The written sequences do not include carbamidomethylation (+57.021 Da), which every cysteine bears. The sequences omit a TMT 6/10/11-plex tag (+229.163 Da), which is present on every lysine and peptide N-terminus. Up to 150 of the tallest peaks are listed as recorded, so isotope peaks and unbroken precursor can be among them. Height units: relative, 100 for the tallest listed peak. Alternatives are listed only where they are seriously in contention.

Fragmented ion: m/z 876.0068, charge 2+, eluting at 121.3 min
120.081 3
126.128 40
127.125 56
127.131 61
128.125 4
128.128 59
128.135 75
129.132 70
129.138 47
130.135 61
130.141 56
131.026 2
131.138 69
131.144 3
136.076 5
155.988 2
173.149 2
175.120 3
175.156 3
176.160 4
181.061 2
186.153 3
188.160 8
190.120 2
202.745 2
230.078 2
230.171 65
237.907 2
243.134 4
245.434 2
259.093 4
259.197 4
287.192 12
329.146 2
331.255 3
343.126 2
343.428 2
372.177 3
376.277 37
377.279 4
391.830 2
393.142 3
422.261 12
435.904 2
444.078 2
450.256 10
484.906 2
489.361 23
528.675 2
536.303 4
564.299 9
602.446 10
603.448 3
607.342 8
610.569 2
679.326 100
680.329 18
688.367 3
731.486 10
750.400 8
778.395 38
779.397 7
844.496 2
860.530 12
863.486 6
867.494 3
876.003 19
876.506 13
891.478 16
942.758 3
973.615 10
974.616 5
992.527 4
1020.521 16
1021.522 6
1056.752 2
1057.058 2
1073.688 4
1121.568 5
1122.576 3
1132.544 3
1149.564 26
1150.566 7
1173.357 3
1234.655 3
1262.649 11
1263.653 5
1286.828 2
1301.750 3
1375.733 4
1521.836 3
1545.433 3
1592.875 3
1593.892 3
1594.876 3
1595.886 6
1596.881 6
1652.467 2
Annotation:
126.128,reporter ion
127.125,reporter ion
127.131,reporter ion
128.125,reporter ion
128.128,reporter ion
128.135,reporter ion
129.132,reporter ion
129.138,reporter ion
130.135,reporter ion
130.141,reporter ion
131.138,reporter ion
131.144,reporter ion
136.076,imm Y
230.078,int(ND)
230.171,whole tag
243.134,int(IE)
259.093,int(EE)
259.197,a1
287.192,b1
329.146,int(NDV)
372.177,int(IEE)
376.277,y1
377.279,y1 13C
393.142,int(YND)
422.261,a2
450.256,b2
489.361,y2
536.303,a3
564.299,b3
602.446,y3
603.448,y3 13C
679.326,b4
680.329,b4 13C
731.486,y4
750.400,a5
778.395,b5
779.397,b5 13C
860.530,y5
863.486,a6
867.494,parent-17^2+
876.003,parent^2+
876.506,parent^2+ 13C
891.478,b6
973.615,y6
974.616,y6 13C
992.527,a7
1020.521,b7
1021.522,b7 13C
1121.568,a8
1122.576,a8 13C
1132.544,b8-17
1149.564,b8
1150.566,b8 13C
1234.655,a9
1262.649,b9
1263.653,b9 13C
1301.750,y9
1375.733,b10
Peptide candidates: {"GYNDVIEELLK": "99%"}
Elemental formula: C74[13C]8H133N15[15N]2O24; Mass error: +4.1 ppm; Bonds covered: 10 of 10; Protein: Ankyrin repeat domain 29 (Ankrd29, D3YVV3); Taxon: Mus musculus; Order not fixed by the main ion series: none

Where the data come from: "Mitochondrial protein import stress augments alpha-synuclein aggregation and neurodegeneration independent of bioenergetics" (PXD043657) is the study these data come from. The biological source of the sample is Mus musculus. Proteins were subjected to digestion with trypsin. Recorded on Orbitrap Fusion Lumos.